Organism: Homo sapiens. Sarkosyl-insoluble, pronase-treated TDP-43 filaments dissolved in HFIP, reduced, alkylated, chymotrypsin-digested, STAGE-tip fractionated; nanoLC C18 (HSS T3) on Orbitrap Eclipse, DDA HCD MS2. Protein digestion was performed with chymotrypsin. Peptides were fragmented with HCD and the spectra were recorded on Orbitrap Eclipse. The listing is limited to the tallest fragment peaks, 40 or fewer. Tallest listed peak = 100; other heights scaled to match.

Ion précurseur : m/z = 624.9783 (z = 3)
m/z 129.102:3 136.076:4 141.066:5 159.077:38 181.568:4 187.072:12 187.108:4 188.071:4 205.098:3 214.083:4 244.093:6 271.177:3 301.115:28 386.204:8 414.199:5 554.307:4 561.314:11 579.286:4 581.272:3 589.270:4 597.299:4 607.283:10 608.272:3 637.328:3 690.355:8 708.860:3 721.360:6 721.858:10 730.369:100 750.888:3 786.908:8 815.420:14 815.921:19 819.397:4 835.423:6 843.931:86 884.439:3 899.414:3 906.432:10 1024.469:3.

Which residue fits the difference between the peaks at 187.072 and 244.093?
For a gap of 57.021, the match is glycine (G), with residue mass 57.021.

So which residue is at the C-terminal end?
Residue: tryptophan (W).

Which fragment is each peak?
- y1, 205.10
- y4, 561.31
- y5, 690.36
- y6, 819.40
- y7, 906.43
- y12 2+, 730.37
- y13 2+, 786.91
- y14 2+, 815.42
- y15 2+, 843.93
- b2, 187.07
- b3, 244.09
- b4, 301.12
- b5, 414.20
- y12-H2O 2+, 721.36
- y12-NH3 2+, 721.86
- y15-NH3 2+, 835.42
- a2, 159.08
- a5, 386.20
- int. PRTAQ, 554.31
- y14 2+ 13C, 815.92

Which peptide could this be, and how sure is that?
DAGGIPRTAQSEETRVW
Certainty: secure, 99%